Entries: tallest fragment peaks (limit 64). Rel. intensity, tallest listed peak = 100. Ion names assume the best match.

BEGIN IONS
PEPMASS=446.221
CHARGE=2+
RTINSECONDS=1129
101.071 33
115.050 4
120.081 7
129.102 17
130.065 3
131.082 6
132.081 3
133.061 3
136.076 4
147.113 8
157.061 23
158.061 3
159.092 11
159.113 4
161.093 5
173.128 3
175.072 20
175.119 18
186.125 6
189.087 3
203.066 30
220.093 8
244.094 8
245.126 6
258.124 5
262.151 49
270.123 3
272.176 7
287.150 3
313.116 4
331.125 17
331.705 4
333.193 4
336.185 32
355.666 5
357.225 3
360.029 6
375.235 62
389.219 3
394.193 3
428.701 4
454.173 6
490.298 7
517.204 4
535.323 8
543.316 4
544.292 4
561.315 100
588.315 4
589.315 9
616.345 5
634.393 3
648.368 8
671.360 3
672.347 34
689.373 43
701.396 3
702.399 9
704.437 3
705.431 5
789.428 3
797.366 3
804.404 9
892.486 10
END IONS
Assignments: 101.071 = imm. Q; 159.092 = imm. W; 175.072 = a2; 175.119 = y1; 203.066 = b2; 244.094 = int DQ; 245.126 = y2-17; 262.151 = y2; 313.116 = b3-18; 331.125 = b3; 336.185 = y5-18(2+); 357.225 = y3-18; 375.235 = y3; 394.193 = y6-17(2+); 517.204 = b4; 544.292 = y4-17; 561.315 = y4; 671.360 = y5-18; 672.347 = y5-17; 689.373 = y5; 804.404 = y6
Putative peptide: SDQWISR
P(correct): 99%
Modified residues: none; Molecular formula: C38H58N12O13; Cleavages seen: 6 of 6; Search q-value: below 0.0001; Protein match: Glutamine--scyllo-inositol transaminase (Celly_3038, F0RDB3); Residues whose order the peaks leave open: none

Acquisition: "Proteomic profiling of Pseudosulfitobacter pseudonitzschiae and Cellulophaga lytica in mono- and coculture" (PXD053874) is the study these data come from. Species listed for the study: Cellulophaga lytica and Pseudosulfitobacter pseudonitzschiae. Experimental condition: material: cells from agar colonies; medium: RMAR agar (1.2% agar). For digestion, trypsin was used. The measurements used Orbitrap Exploris 480 as the mass spectrometer and HCD for fragmentation.